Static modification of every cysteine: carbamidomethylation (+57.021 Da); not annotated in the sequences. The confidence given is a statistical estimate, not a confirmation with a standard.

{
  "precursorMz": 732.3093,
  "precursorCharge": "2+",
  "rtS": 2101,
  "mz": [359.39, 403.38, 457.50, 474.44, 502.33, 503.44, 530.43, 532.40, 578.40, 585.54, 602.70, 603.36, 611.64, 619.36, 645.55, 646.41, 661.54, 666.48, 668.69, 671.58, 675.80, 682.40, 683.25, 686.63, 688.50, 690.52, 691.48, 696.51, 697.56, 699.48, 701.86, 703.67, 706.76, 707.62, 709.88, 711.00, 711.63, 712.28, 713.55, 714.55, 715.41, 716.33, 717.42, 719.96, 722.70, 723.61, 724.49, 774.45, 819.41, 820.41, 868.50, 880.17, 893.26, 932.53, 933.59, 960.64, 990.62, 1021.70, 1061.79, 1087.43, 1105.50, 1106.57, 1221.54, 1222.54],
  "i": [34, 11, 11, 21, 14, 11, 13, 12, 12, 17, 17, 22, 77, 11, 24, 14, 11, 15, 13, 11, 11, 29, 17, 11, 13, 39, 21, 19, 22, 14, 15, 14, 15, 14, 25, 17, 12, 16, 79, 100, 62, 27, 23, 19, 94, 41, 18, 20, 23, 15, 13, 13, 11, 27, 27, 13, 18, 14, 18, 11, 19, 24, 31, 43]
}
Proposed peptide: LECELESEDPDK, 0.90
Modified residues: only the fixed ones | Chemical formula: C59H94N14O27S | Matched intensity: 28% | Organism: Mus musculus
Fragment ions: 359.39 [y_3+], 403.38 [b_3+], 474.44 [y_4+], 532.40 [b_4+], 603.36 [y_5+], 611.64 [y_10++], 645.55 [b_5+], 690.52 [y_6+], 691.48 [y_6+ 13C], 774.45 [b_6+], 819.41 [y_7+], 820.41 [y_7+ 13C], 932.53 [y_8+], 990.62 [b_8+], 1087.43 [b_9-H2O+], 1105.50 [b_9+], 1221.54 [y_10+]

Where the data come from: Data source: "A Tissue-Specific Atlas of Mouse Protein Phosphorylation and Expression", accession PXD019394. The material is from Mus musculus. Sample conditions: run type: fraction series; material: brain; extract: whole proteome, in-gel tryptic digest; fraction: 2. The proteins had been digested by trypsin. Precursors were fragmented using CID; instrument: LTQ Orbitrap. MS2 resolution: low (0.5 m/z tolerance).